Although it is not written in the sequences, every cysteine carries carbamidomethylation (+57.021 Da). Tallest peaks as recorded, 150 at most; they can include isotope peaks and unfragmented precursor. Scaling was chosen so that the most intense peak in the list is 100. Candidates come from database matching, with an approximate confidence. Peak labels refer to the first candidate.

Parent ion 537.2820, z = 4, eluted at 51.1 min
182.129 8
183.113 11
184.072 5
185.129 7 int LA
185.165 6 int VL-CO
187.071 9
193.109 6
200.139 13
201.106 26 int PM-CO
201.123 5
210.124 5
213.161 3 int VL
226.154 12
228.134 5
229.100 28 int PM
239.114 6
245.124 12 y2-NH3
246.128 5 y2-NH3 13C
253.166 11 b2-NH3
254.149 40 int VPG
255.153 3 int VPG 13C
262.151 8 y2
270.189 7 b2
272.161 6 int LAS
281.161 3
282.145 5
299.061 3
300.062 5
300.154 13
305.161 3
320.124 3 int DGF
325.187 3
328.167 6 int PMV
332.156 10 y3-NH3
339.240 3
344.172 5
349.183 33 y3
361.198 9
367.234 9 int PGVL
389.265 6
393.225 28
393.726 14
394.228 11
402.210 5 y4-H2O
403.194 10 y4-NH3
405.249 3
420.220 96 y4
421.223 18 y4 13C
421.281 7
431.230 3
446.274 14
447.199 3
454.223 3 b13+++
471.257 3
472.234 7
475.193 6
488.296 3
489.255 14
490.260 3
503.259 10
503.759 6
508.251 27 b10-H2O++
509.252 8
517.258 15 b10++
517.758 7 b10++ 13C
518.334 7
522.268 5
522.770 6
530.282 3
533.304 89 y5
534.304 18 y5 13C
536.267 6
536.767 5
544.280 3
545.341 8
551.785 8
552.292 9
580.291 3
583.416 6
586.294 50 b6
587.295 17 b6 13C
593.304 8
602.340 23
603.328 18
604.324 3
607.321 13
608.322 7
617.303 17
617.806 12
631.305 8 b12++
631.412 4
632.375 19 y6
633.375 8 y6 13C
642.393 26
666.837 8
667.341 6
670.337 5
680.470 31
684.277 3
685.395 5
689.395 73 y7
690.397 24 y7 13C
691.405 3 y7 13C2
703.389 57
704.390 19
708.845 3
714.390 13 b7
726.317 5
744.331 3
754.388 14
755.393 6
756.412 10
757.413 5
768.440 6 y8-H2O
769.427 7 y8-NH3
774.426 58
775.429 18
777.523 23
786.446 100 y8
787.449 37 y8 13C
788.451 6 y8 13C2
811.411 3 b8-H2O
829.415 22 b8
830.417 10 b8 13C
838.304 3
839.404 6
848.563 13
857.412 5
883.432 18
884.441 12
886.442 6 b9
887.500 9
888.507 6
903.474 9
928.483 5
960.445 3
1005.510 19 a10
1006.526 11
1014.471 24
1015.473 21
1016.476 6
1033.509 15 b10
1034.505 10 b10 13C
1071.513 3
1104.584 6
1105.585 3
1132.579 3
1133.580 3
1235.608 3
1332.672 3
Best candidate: LRGGSDKDGFPMVPGVLASSR
Probability: 99%
Alternative assignments: nothing close
Calculated mass: 2145.1001 Da
Order not shown by the fragments: L1-R2, G3-D6, P11-M12, S20-R21

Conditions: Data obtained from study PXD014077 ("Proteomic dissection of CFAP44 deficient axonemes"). The sample was taken from Leishmania mexicana MHOM/GT/2001/U1103. The sample: strain: MHOM/GT/2001/U1103 Cas9 T7; material: flagellar skeletons (axonemes) of promastigotes; genotype: parental (Cas9 T7); extract: detergent- and salt-insoluble flagellar skeleton fraction. Digested with trypsin. These are HCD spectra acquired on Q Exactive.